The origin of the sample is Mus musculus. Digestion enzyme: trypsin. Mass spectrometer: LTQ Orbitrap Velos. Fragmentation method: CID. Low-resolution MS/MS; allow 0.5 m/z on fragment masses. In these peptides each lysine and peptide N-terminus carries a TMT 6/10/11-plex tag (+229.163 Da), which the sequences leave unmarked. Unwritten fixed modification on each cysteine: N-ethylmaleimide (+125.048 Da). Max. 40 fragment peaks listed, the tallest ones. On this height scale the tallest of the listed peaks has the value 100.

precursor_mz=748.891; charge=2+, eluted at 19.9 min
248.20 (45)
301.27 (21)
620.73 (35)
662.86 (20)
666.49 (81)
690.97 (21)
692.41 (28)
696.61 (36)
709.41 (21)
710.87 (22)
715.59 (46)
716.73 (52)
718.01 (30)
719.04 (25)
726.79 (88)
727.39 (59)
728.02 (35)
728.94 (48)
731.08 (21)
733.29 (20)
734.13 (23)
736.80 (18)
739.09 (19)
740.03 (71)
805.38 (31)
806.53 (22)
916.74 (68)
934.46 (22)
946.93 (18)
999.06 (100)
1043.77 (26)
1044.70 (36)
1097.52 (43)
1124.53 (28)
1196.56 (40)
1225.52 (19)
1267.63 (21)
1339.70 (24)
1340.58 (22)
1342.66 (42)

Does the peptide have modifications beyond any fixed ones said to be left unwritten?
Nope.

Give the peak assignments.
805.38	y7
934.46	y8
1097.52	y9
1196.56	y10
301.27	b1
692.41	b4
1124.53	b8
1225.52	b9
740.03	precursor-H2O^2

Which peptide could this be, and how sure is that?
AVYENGFNTPR (99%)

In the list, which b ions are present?
b1, b4, b8 and b9.

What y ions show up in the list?
y7, y8, y9 and y10.

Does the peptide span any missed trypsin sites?
None present.